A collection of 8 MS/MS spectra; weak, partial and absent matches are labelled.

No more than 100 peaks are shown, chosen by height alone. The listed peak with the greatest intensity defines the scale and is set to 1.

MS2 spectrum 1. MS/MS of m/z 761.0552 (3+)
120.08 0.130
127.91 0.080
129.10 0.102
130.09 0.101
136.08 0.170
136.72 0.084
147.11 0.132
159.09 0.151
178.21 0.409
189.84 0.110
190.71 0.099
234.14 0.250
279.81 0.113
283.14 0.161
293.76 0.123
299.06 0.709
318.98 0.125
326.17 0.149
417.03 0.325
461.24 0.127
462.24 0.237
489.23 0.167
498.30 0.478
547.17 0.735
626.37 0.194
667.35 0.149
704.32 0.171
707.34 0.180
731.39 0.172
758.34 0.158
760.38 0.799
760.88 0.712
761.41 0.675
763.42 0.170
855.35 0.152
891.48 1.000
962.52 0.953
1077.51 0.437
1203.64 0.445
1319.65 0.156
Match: RLLN[+0.9840]QHQALEQELASWESK 95%
From protein: Spectrin beta chain, non-erythrocytic 1 isoform X1 (LOC113507246, A0A7E5WZP3)
Protein positions: 1576-1594
Measured neutral mass: 2280.144 Da
Peak annotations:
147.11: y1
234.14: y2
707.34: y6
1319.65: y11
498.30: b4
626.37: b5
763.42: b6
891.48: b7
962.52: b8
129.10: y1-H2O
130.09: y1-NH3
159.09: imm(W)

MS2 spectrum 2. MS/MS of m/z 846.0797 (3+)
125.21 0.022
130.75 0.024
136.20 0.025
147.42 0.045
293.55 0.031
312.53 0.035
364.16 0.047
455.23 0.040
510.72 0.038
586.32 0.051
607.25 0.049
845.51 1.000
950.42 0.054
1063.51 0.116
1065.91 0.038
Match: TEQENKKEDGTVIIETINEC[+57.0215]GK as its M+1 isotope 60%
Measured neutral mass: 2535.217 Da (M+1 peak)
Peak annotations:
364.16: y3
607.25: y5
950.42: y8
1063.51: y9

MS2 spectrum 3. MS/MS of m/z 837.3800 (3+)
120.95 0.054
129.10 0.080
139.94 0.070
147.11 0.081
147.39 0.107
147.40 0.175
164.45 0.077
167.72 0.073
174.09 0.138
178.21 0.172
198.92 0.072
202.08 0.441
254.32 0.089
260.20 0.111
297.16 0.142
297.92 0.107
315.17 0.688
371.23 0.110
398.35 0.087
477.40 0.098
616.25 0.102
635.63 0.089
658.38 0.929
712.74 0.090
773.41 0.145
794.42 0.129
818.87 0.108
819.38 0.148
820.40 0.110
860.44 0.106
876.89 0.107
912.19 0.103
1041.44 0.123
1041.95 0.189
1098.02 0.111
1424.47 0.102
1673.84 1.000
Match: NSLLNDTDASMDEDKSDPATELK as its M+1 isotope 90%
From protein: poly(ADP-ribose) glycohydrolase (LOC113497259, A0A7E5VW13)
Protein positions: 709-731
Measured neutral mass: 2509.118 Da (M+1 peak)
Peak annotations:
147.11: y1
260.20: y2
658.38: y6
773.41: y7
860.44: y8
818.87: y15++
1041.44: y19++
202.08: b2
315.17: b3
129.10: y1-H2O
371.23: y3-H2O
297.16: b3-H2O
174.09: a2

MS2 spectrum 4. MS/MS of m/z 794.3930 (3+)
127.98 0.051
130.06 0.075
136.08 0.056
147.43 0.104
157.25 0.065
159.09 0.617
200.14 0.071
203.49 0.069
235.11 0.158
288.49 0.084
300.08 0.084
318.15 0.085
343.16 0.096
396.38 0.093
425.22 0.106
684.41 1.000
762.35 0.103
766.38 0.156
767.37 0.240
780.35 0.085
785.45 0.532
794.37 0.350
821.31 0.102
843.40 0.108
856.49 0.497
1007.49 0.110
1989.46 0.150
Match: YAEVM[+15.9949]GIQVDESWATPAQQLK as its M+1 isotope 90%
From protein: 39S ribosomal protein L48, mitochondrial (LOC113497204, A0A7E5VWE3)
Protein positions: 82-102
Measured neutral mass: 2380.157 Da (M+1 peak)
Peak annotations:
684.41: y6
785.45: y7
856.49: y8
235.11: b2
780.35: b7
1007.49: b9
762.35: b7-H2O
318.15: M[+15.9949]GI internal
343.16: QVD internal
425.22: PAQQ internal
136.08: imm(Y)
159.09: imm(W)

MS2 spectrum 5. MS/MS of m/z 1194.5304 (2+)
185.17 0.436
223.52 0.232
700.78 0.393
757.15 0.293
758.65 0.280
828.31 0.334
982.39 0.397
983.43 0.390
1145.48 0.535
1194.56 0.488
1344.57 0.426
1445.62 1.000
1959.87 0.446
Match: STDTYSKKMQAYNNMSEMEK as its M+2 isotope 60%
Measured neutral mass: 2387.046 Da (M+2 peak)
Peak annotations:
982.39: y8
1145.48: y9
1344.57: y11

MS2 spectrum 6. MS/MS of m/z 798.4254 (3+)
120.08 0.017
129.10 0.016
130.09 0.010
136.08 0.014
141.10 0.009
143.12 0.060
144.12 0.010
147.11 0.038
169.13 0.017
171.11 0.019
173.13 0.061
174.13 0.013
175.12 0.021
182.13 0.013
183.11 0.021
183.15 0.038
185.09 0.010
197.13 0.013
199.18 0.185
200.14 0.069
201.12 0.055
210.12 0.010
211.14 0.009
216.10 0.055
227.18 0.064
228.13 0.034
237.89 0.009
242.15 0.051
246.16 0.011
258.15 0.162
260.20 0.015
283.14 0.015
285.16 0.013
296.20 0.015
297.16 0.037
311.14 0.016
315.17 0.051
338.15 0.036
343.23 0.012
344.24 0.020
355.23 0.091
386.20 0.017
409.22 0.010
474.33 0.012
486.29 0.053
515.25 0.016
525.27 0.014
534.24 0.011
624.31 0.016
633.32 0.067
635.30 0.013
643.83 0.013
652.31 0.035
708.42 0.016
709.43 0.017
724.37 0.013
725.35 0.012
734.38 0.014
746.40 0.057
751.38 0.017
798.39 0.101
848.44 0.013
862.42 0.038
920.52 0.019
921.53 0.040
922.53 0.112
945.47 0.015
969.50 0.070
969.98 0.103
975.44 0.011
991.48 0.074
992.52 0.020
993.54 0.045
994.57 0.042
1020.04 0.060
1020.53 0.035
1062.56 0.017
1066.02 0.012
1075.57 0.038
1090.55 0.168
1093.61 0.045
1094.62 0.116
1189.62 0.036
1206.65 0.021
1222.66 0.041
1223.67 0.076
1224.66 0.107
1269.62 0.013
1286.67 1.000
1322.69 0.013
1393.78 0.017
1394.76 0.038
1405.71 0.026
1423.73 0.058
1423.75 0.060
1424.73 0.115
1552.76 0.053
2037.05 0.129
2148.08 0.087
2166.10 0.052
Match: LLQVSQVAEHPVVNMIQQMAR as its M+2 isotope 95%
From protein: Uncharacterized protein LOC113493553 (LOC113493553, A0A7E5VGM1)
Protein positions: 330-350
Measured neutral mass: 2392.254 Da (M+2 peak)
Peak annotations:
175.12: y1
246.16: y2
633.32: y5
746.40: y6
991.48: y8
1090.55: y9
1189.62: y10
1286.67: y11
643.83: y11++
1423.73: y12
1552.76: y13
969.50: y17++
2037.05: y18
227.18: b2
355.23: b3
1269.62: y11-NH3
2148.08: y19-NH3
199.18: a2
143.12: VA-CO internal
169.13: PV-CO internal
171.11: VA internal
197.13: PV internal
200.14: QV-CO internal
216.10: SQ internal
228.13: QV internal
242.15: LQ internal
296.20: PVV internal
297.16: QVS-H2O internal
315.17: QVS internal
338.15: AEH internal
386.20: SQVA internal
144.12: VA-CO internal isotope
1424.73: y12 isotope

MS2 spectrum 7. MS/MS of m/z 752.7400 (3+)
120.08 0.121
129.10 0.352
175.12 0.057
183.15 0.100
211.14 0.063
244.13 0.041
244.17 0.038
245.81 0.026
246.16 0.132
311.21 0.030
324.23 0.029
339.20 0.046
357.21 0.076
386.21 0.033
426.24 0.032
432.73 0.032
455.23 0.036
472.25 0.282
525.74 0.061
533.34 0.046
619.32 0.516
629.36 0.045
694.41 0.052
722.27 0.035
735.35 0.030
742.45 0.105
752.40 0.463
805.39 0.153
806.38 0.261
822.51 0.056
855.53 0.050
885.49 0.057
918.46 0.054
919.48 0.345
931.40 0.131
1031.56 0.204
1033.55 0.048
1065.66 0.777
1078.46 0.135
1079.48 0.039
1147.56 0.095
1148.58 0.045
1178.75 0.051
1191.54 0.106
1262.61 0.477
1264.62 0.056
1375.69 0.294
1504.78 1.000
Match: DKLN[+0.9840]GC[+57.0215]QNFLPIILQEKPK 90%; or DKLNGC[+57.0215]QN[+0.9840]FLPIILQEKPK 5%
From protein: Speckle targeted PIP5K1A-regulated poly(A) polymerase-like (LOC113496117, A0A7E5VRX5)
Protein positions: 517-535
Measured neutral mass: 2255.198 Da
Peak annotations (top candidate):
244.17: y2
629.36: y5
742.45: y6
855.53: y7
1065.66: y9
533.34: y9++
1178.75: y10
244.13: b2
357.21: b3
472.25: b4
931.40: b8
1078.46: b9
1191.54: b10
129.10: y1-H2O
339.20: b3-H2O
324.23: LPI internal
386.21: QEK internal
694.41: PIILQE internal
120.08: imm(F)

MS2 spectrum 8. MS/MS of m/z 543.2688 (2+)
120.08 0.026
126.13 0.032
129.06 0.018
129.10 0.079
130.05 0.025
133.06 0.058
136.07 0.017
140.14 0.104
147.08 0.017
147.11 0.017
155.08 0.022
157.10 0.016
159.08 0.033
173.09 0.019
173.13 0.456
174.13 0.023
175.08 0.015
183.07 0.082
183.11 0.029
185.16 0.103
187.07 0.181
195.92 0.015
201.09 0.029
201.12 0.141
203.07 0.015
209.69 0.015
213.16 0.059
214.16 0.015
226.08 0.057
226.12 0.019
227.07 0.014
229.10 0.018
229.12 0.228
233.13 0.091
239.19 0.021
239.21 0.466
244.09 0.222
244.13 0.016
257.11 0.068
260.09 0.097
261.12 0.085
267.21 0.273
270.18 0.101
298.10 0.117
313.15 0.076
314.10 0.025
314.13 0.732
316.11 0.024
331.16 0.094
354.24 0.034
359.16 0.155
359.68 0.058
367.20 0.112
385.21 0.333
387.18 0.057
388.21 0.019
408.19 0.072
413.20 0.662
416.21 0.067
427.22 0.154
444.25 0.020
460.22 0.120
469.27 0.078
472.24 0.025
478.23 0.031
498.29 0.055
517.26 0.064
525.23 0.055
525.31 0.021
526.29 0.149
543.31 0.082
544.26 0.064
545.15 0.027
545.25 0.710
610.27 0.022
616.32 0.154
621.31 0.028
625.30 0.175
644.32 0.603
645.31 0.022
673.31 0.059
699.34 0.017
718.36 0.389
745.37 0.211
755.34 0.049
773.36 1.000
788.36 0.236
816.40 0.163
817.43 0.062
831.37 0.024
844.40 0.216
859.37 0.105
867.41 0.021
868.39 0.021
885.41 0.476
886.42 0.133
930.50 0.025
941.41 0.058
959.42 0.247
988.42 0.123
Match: SIPYFW[+15.9949]EK 65%
Measured neutral mass: 1084.523 Da
Peak annotations:
147.11: y1
478.23: y3
625.30: y4
313.15: y4++
788.36: y5
885.41: y6
201.12: b2
129.10: y1-H2O
460.22: y3-H2O
867.41: y6-H2O
868.39: y6-NH3
183.11: b2-H2O
173.13: a2
270.18: a3
120.08: imm(F)
136.07: imm(Y)
174.13: a2 isotope

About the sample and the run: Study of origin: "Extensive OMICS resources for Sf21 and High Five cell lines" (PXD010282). The study covers Spodoptera frugiperda and Trichoplusia ni. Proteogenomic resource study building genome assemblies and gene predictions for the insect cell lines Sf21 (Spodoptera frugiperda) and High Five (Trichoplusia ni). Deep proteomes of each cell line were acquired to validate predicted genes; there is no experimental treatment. Cell pellets lysed by sonication in RapiGest, reduced/alkylated, TCA precipitated, LysC/trypsin digested, HLB desalted, offline high-pH RP fractionation into 10 pooled fractions; nanoLC-MS/MS DDA HCD on Orbitrap Fusion Lumos. Proteins were digested with trypsin. Fragments with a clear isotope pattern were recalculated as singly charged ions.